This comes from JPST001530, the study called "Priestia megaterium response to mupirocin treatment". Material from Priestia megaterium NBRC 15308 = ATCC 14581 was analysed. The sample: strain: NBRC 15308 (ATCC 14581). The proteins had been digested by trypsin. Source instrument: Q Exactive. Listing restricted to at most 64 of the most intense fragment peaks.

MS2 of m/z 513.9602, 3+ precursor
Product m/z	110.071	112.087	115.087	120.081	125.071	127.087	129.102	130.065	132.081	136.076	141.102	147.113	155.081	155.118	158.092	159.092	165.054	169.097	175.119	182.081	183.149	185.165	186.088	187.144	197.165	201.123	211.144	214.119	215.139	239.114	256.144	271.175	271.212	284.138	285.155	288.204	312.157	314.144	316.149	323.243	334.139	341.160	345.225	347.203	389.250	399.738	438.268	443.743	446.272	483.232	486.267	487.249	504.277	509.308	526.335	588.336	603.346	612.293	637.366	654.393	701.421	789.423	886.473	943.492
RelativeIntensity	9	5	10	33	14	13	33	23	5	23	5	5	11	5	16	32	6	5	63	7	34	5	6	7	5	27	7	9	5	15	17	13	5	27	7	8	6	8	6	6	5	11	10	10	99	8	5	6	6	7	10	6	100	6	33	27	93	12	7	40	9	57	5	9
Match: KIVNAAGPWVDTLR
Confidence: 99%
Calculated mass: 1538.8569 Da
Backbone bonds with an ion: 9 of 13
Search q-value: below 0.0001
Source protein: Glycerol-3-phosphate dehydrogenase (BG04_2825, A0A0B6ASZ3)
Location: 223-236
Organism: Priestia megaterium
Order taken from the database: K1-A5
Interpreted peaks:
imm(R-NH3)	112.087
int GP-CO	127.087
int GP	155.081
y1-NH3+	158.092
imm(W)	159.092
y1+	175.119
int NA	186.088
int TL-CO	187.144
int VN	214.119
int TL	215.139
int PW-CO	256.144
y2-NH3+	271.175
int PW	284.138
int VNA	285.155
y2+	288.204
int NAAG	314.144
int VDT	316.149
b3-H2O+	323.243
int GPW	341.160
y3+	389.250
b4-NH3+	438.268
y7++	443.743
y4-H2O+	486.267
y4-NH3+	487.249
y4+	504.277
b5-NH3+	509.308
b5+	526.335
y5+	603.346
b7-NH3+	637.366
b7+	654.393
y6+	789.423
y7+	886.473
y8+	943.492